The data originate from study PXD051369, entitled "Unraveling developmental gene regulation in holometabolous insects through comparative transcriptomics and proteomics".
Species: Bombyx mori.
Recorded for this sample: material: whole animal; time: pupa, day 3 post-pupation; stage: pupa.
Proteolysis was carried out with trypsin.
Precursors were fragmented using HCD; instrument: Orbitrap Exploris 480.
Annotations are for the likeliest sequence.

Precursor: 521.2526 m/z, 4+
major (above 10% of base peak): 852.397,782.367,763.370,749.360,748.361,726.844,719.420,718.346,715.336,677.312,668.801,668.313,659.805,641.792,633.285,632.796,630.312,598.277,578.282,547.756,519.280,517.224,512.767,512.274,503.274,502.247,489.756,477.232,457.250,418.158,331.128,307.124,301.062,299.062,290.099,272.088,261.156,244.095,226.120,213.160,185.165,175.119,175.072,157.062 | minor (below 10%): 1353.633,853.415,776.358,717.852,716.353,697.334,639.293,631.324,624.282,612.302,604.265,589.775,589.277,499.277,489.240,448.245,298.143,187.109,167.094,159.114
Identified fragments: 261.156 (y2) | 477.232 (y4) | 578.282 (y5) | 715.336 (y6) | 852.397 (y7) | 547.756 (y9++) | 598.277 (y10++) | 641.792 (y11++) | 1353.633 (y12) | 677.312 (y12++) | 726.844 (y13++) | 213.160 (b2) | 502.247 (b5) | 630.312 (b6) | 697.334 (y6-H2O) | 589.277 (y10-H2O++) | 632.796 (y11-H2O++) | 633.285 (y11-NH3++) | 668.313 (y12-H2O++) | 668.801 (y12-NH3++) | 782.367 (y14-NH3++) | 612.302 (b6-H2O) | 185.165 (a2) | 157.062 (internal SS-H2O) | 159.114 (internal VS-CO) | 175.072 (internal SS) | 187.109 (internal VS) | 244.095 (internal DQ) | 272.088 (internal SSD-H2O) | 290.099 (internal SSD) | 331.128 (internal SDQ) | 418.158 (internal SSDQ) | 517.224 (internal NQHH) | 589.775 (y10-H2O++ iso1)
Best hit: IVSSDQVASTNQHHTSENK
Chance of being right: 99%
Alternative assignments: none
Molecular formula: C84H136N28O34; Theoretical neutral mass: 2080.9774 Da; Precursor error: +1.9 ppm; Intensity explained: 69%; Backbone bonds with an ion: 12 of 18; Precursor neutral mass: 2080.981 Da